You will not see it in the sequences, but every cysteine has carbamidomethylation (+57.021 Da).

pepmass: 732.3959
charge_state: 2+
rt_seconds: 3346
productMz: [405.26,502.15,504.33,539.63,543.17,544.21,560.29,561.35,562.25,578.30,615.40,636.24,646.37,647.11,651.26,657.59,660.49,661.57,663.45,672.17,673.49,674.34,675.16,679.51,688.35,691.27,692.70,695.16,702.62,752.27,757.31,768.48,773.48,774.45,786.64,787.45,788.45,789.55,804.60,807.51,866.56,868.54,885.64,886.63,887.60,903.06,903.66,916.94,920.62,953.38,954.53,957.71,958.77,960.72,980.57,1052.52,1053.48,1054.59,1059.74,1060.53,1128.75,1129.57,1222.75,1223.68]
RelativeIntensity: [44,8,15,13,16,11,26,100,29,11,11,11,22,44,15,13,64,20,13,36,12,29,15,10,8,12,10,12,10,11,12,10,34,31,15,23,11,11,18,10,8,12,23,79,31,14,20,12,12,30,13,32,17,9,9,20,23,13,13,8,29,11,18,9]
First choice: TAYGNALLVGVGGSGK (prob. 99%)
Chemical formula: C64H106N18O21 | Protein: Dynein axonemal heavy chain 8 (DNAH8, A0A8V0ZII5) | Residues: 3013-3028 | Organism: Gallus gallus | Precursor neutral mass: 1462.777 Da | Order taken from the database: T1-Y3, G4-N5, G12-K16
Fragment assignments:
405.26,y5
504.33,y6
560.29,b6-H2O
561.35,y7
562.25,y7 M+1
578.30,b6
660.49,y8
661.57,y8 M+1
663.45,a7
674.34,b7-NH3
675.16,b7-NH3 M+1
773.48,y9
787.45,b8-NH3
788.45,b8-NH3 M+1
804.60,b8
885.64,b9-H2O
886.63,y10
887.60,y10 M+1
903.66,b9
957.71,y11
958.77,y11 M+1
960.72,b10
1059.74,b11
1128.75,y13
1129.57,y13 M+1

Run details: Taxonomy: Gallus gallus. Conditions of this sample: material: spermatozoa. The peptides come from proteins digested with trypsin. The mass spectrometer used for acquisition was LTQ Orbitrap Velos. Fragment m/z values are accurate only to about 0.5.